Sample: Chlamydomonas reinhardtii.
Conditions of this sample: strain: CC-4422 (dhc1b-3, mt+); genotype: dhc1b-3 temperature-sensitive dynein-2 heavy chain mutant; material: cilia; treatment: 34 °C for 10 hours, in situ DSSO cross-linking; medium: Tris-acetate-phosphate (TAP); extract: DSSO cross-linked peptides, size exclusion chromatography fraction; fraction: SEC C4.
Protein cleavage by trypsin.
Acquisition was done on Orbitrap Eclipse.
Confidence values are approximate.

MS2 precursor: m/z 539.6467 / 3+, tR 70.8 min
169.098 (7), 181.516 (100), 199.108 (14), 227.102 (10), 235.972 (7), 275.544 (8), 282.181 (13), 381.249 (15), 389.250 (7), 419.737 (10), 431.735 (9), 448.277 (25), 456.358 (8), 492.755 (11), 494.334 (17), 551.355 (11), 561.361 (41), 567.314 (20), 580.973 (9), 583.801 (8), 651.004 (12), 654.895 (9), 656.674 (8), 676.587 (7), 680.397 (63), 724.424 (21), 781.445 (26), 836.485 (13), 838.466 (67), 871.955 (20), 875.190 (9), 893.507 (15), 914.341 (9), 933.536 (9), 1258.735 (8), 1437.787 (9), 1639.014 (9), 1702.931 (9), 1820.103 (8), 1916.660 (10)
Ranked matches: {"IPALVGEVGGYLTTVK": "98%"}
Elemental formula: C75H125N17O22
Calculated mass: 1615.9185 Da
Matched intensity: 53%
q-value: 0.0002
Source protein: AAA+ ATPase domain-containing protein (CHLRE_06g297850v5, A0A2K3DQQ4)
Protein's organism: Chlamydomonas reinhardtii
Order taken from the database: I1-A3, L4-V5, T13-K16
Annotated peaks: y8 = 838.466; b7 = 680.397; y5 = 561.361; y7 = 781.445; y4 = 448.277; y6 = 724.424; internal PALVGE = 567.314; b5 = 494.334; b10 = 893.507; internal PALV = 381.249; b9 = 836.485; b3 = 282.181; b6 = 551.355; y8++ = 419.737; internal PA = 169.098